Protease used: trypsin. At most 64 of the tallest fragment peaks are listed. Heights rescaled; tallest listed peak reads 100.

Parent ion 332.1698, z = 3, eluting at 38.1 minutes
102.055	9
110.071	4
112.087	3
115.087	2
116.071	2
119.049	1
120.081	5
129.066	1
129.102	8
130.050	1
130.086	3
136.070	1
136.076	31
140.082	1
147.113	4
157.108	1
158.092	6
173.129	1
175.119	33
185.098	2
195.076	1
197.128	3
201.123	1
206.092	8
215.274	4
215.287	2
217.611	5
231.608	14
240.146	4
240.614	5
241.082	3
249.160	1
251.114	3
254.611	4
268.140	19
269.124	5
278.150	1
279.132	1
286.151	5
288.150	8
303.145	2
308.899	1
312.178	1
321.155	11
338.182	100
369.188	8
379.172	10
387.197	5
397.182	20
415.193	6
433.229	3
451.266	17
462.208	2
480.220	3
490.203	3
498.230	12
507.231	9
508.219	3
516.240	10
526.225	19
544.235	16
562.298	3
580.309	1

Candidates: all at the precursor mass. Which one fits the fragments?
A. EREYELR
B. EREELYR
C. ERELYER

B
b and y ions matched: 5 for A, 8 for B and 5 for C.

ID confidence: 99%
Fragment matches:
ion	m/z
y1	175.12
y2	338.18
y3	451.27
y4	580.31
y6^2	433.23
b2	286.15
b3	415.19
b4	544.24
y1-H2O	157.11
y1-NH3	158.09
y2-NH3	321.16
y4-H2O	562.30
b2-H2O	268.14
b2-NH3	269.12
b3-H2O	397.18
b4-H2O	526.23
a1	102.06
a3	387.20
a4	516.24
Imm-R-NH3	112.09
Imm-Y	136.08